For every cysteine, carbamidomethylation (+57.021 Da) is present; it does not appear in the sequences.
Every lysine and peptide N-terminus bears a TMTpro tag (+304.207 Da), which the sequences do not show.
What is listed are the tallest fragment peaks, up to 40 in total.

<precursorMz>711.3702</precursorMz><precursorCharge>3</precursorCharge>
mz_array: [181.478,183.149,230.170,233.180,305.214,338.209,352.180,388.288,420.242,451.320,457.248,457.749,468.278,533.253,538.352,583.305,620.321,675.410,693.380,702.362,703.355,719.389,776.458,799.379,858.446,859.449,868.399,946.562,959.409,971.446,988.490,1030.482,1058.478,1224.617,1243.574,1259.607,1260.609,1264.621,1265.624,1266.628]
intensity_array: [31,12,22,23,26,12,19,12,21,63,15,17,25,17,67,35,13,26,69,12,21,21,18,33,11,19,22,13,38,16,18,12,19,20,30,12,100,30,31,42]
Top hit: YN[Deamidated]TDCVQGLTHSK (99%)
Mods: deamidation on N2 | Mass error: +1.1 ppm | Share of listed intensity explained: 36% | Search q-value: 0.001 | Precursor neutral mass: 2131.089 Da | Stretches of unproven order: T3-D4, G8-L9
Ions assigned: 538.352 is y2; 451.320 is y1; 959.409 is b5; 583.305 is b2; 799.379 is b4; 675.410 is y3; 305.214 is intact tag; 468.278 is b1; 1058.478 is b6; 776.458 is y4; 946.562 is y6; 338.209 is y3²⁺; 1030.482 is a6

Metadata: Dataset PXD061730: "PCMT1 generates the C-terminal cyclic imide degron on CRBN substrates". Species listed for the study: Homo sapiens and Mus musculus. Sample conditions: run type: fraction series; material: hippocampus; tmt channels: wild type and Crbn knockout mice (4 each); fraction: 4. enzyme=trypsin. Data were collected with HCD fragmentation on Orbitrap Eclipse.